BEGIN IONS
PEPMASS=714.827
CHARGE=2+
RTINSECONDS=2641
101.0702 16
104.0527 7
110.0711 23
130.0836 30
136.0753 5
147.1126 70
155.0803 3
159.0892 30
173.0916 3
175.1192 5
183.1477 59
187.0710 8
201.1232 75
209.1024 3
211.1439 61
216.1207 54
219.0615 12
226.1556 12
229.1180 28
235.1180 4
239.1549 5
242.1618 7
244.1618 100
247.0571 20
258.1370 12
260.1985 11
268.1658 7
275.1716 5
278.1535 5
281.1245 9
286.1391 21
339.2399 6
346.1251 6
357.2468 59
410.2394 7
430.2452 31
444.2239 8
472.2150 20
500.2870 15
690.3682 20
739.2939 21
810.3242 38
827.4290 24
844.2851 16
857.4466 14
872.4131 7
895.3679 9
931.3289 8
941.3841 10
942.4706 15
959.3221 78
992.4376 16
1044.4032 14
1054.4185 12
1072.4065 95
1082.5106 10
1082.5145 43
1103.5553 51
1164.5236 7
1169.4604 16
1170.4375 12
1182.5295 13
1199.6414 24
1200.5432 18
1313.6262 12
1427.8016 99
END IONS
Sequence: DLEEDHAC(mmts)IPIK
ID confidence: likely, 70%
Not ruled out: DLEEDHAC(mmts)IPLK [long shot, 30%]
Mass alone cannot separate the I and L versions.
Precursor neutral mass: 1427.639 Da
Matched peaks (first sequence):
110.0711,imm H
147.1126,y1
201.1232,a2
229.1180,b2
260.1985,y2
339.2399,y3-H2O
357.2468,y3
690.3682,y6
739.2939,b6
810.3242,b7
827.4290,y7
931.3289,a8
959.3221,b8
1072.4065,b9
1169.4604,b10
1182.5295,y10-H2O
1200.5432,y10
1313.6262,y11

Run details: Sample: Acipenser baerii. Peptides were generated by digestion with trypsin. The data come from Orbitrap Exploris 480.